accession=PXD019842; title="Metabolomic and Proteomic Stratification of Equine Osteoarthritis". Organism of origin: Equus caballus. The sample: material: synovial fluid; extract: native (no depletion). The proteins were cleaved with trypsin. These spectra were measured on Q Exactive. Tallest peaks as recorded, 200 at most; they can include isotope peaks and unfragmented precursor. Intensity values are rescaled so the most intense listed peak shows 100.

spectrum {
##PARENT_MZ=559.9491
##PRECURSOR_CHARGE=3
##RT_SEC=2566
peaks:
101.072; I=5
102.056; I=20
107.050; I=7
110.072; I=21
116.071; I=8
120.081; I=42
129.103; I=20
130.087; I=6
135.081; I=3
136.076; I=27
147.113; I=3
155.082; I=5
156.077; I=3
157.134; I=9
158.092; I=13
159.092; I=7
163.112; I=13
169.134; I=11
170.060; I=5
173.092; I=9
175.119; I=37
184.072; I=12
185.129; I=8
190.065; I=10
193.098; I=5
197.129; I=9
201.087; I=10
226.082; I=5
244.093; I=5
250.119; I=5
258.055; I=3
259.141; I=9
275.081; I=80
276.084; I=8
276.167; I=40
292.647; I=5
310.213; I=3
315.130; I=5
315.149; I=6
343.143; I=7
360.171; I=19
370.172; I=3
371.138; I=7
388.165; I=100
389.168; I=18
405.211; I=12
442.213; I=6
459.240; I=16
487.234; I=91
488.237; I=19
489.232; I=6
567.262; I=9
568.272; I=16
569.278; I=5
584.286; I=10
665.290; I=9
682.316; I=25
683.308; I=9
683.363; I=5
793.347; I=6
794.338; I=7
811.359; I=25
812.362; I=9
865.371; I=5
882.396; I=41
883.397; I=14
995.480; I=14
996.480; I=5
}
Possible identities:
- [+57.0215]-C[+57.0215]GLVPVLAENYETR (likely)
Observed mass: 1676.825 Da
Peak identities: imm. E 102.056 | imm. Y 136.076 | LA-CO internal 157.134 | y1-NH3+ 158.092 | VP-CO internal 169.134 | AE-CO internal 173.092 | y1+ 175.119 | LA internal 185.129 | a1+ 190.065 | VP internal 197.129 | AE internal 201.087 | EN-H2O internal 226.082 | EN internal 244.093 | y2-NH3+ 259.141 | b2+ 275.081 | b2+ iso1 276.084 | y2+ 276.167 | LVP internal 310.213 | AEN internal 315.130 | a3+ 360.171 | b3+ 388.165 | b3+ iso1 389.168 | y3+ 405.211 | a4+ 459.240 | b4+ 487.234 | b4+ iso1 488.237 | y4+ 568.272 | y4+ iso1 569.278 | b5+ 584.286 | y5-NH3+ 665.290 | y5+ 682.316 | y6-H2O+ 793.347 | y6-NH3+ 794.338 | y6+ 811.359 | y6+ iso1 812.362 | y7-NH3+ 865.371 | y7+ 882.396 | y7+ iso1 883.397 | y8+ 995.480 | y8+ iso1 996.480